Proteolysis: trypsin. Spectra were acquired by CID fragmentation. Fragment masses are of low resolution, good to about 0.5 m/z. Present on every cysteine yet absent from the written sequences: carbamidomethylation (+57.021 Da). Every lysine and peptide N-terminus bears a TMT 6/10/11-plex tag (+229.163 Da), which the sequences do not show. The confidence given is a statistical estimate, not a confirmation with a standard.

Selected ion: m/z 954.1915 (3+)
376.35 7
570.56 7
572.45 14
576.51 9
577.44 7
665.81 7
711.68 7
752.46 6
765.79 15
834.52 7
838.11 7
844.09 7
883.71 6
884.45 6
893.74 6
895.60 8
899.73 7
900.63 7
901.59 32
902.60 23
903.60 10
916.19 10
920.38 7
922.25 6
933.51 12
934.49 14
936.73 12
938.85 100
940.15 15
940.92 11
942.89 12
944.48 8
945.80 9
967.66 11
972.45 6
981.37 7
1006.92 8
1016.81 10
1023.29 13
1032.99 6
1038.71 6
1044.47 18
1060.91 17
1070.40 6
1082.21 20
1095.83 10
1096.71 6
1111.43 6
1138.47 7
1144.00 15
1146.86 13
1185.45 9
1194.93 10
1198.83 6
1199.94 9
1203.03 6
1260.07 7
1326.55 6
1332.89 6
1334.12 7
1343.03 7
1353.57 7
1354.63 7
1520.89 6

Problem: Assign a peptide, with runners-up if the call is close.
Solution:
- NLLAGGFGGMCLVFVGHPLDTVK: near certain

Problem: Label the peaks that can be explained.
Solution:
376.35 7 y1
570.56 7 b3
572.45 14 y13^3
576.51 9 y3
577.44 7 n/a
665.81 7 n/a
711.68 7 n/a
752.46 6 n/a
765.79 15 n/a
834.52 7 n/a
838.11 7 n/a
844.09 7 n/a
883.71 6 n/a
884.45 6 n/a
893.74 6 n/a
895.60 8 n/a
899.73 7 n/a
900.63 7 n/a
901.59 32 y6
902.60 23 n/a
903.60 10 n/a
916.19 10 n/a
920.38 7 n/a
922.25 6 n/a
933.51 12 n/a
934.49 14 n/a
936.73 12 n/a
938.85 100 n/a
940.15 15 n/a
940.92 11 n/a
942.89 12 y15-18^2 or b8-17
944.48 8 n/a
945.80 9 n/a
967.66 11 n/a
972.45 6 n/a
981.37 7 n/a
1006.92 8 n/a
1016.81 10 b9
1023.29 13 n/a
1032.99 6 n/a
1038.71 6 y7
1044.47 18 n/a
1060.91 17 n/a
1070.40 6 n/a
1082.21 20 y18^2
1095.83 10 y8
1096.71 6 y8+i
1111.43 6 n/a
1138.47 7 n/a
1144.00 15 n/a
1146.86 13 n/a
1185.45 9 n/a
1194.93 10 y9
1198.83 6 n/a
1199.94 9 n/a
1203.03 6 y21^2
1260.07 7 n/a
1326.55 6 n/a
1332.89 6 n/a
1334.12 7 n/a
1343.03 7 n/a
1353.57 7 n/a
1354.63 7 n/a
1520.89 6 n/a

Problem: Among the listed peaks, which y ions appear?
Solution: y1, y3, y6, y7, y8, y9, y13, y18 and y21.

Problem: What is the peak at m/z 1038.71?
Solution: m/z 1038.71, ion y7, the last 7 residues (HPLDTVK), charge 1+.